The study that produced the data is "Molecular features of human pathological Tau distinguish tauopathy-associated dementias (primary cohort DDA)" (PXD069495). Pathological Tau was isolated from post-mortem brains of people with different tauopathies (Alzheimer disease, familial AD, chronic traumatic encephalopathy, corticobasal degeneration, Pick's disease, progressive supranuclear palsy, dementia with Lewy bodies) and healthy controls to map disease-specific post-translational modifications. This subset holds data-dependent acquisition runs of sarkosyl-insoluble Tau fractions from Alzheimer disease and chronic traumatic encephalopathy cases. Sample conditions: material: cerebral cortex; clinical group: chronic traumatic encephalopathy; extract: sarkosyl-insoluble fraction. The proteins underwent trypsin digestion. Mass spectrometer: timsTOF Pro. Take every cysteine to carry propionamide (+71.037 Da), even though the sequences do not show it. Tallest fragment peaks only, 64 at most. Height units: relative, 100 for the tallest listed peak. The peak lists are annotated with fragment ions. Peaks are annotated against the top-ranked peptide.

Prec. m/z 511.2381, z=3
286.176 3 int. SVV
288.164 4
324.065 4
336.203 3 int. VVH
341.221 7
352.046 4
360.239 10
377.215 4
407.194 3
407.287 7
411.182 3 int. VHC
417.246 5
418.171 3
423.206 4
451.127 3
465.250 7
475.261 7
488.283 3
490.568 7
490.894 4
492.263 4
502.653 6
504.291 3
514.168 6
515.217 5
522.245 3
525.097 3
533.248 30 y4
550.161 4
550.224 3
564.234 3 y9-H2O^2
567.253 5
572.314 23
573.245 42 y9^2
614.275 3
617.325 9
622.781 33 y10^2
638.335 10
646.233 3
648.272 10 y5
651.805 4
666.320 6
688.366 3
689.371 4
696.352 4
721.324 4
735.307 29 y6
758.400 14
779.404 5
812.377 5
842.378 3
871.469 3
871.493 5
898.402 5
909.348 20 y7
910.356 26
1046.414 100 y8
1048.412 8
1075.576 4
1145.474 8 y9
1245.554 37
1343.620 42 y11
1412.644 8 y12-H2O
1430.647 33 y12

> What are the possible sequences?
1. TSVVVHCSDGWDR 0.99

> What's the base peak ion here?
m/z 1046.414 is assigned as y8, that is, the last 8 residues (HCSDGWDR), charge 1+.

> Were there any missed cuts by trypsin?
Count: 0.

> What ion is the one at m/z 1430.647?
m/z 1430.647 corresponds to y12, i.e. the last 12 residues (SVVVHCSDGWDR), charge 1+.

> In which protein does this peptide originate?
Phosphatidylinositol-3-phosphate phosphatase MTMR1 (MTMR1, Q13613), residues 432 to 444 (shared; other genes: 1).